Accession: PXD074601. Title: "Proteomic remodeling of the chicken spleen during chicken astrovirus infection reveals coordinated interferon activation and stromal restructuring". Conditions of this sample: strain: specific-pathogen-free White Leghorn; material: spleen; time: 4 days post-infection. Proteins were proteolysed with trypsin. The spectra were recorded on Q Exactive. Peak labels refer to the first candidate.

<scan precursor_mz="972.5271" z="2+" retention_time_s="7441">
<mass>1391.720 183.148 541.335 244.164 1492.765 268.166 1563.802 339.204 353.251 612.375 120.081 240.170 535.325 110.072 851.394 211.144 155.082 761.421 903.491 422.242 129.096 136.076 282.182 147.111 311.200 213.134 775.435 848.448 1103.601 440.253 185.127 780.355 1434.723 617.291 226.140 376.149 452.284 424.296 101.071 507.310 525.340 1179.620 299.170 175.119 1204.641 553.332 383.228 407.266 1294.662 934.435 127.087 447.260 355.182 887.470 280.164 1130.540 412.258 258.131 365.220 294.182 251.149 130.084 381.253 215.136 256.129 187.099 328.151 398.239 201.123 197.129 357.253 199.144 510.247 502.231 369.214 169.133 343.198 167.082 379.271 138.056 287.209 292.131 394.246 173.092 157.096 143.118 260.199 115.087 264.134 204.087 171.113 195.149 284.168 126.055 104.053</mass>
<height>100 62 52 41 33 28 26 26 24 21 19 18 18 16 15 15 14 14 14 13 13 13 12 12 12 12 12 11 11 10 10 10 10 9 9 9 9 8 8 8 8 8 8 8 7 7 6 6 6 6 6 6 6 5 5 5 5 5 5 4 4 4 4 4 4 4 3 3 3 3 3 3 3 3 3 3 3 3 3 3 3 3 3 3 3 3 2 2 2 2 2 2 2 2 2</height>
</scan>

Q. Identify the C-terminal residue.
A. Residue: lysine (K).

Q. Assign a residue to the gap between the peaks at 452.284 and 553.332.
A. For a gap of 101.048, the match is threonine (T), with residue mass 101.048.

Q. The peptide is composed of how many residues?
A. 18 amino acid residues.

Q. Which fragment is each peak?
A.
1391.72	y12
183.15	int(PI-CO)
541.34	y5
244.16	y2
1492.77	y13
268.17	b3
1563.80	y14
339.20	int(GPIA)
612.38	y6
240.17	a3
535.33	b6-H2O
211.14	int(PI)
155.08	int(GP)
903.49	y8
136.08	imm(Y)
282.18	int(PIA)
147.11	y1
775.44	y7
185.13	int(IA)
780.36	int(PDYIQY)
617.29	int(PDYIQ)
376.15	int(PDY)
452.28	b5
101.07	imm(Q)
525.34	a6
1179.62	y10
553.33	b6
383.23	int(PIAT)
1294.66	y11
127.09	int(GP-CO)
887.47	y16++
130.08	y1-NH3
381.25	b4
256.13	int(APS)
201.12	int(SL)
357.25	y3
369.21	int(APSL)
173.09	int(AT)
143.12	a2
171.11	b2

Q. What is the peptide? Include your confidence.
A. IGPIATPDYIQYAPSLPK
Probability: 99%

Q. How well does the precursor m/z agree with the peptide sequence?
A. Theory gives m/z 972.5275; the error is then -0.4 ppm.

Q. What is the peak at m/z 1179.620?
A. Ion: y10. m/z: 1179.620. Corresponds to the last 10 residues (YIQYAPSLPK), charge 1+.